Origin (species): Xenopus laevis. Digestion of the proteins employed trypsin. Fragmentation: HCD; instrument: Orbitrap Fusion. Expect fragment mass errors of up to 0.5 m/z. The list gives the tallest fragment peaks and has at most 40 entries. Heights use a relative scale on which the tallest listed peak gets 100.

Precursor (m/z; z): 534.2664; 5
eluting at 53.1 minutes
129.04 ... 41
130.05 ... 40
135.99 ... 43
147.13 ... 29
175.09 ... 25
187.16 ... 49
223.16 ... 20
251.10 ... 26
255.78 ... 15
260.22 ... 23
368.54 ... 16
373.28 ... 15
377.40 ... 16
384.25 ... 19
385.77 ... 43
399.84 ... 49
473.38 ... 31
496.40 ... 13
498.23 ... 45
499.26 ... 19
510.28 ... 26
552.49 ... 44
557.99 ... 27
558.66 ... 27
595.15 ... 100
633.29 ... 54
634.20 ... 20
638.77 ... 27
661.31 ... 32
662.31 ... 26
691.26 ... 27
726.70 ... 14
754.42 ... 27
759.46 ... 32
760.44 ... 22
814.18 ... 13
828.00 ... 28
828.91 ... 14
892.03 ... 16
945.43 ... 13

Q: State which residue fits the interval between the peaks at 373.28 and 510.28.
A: The match is histidine (H): gap 137.00, residue mass 137.06.

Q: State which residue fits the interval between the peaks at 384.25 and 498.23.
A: The difference is 113.98, which corresponds to asparagine (N), residue mass 114.04.

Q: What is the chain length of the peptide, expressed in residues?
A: A total of 21 residues.

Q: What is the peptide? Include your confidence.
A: RGGLNYHFWQEEHQMPFHLLK
Chance of being right: 0.99

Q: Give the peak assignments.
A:
a1 or y1-H2O 129.04
Imm-Y 135.99
y1 147.13
y3²⁺ 187.16
y4²⁺ 255.78
y2 260.22
y3 373.28
b4 384.25
b7²⁺ 399.84
b8²⁺ 473.38
b5 498.23
b5 M+1 499.26
y4 510.28
b13³⁺ 552.49
b14³⁺ 595.15
b15³⁺ 638.77
b6 661.31
y6 754.42
b12²⁺ 759.46
b13²⁺ 828.00
b14²⁺ 892.03
b8 945.43

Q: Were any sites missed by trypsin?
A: 1, namely after R1.

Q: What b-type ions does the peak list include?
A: b4, b5, b6, b7, b8, b12, b13, b14 and b15.

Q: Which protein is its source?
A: Vitellogenin B1 (vtg b1, Q7SZF6), residues 282 to 302 (other genes whose proteins hold it: 1).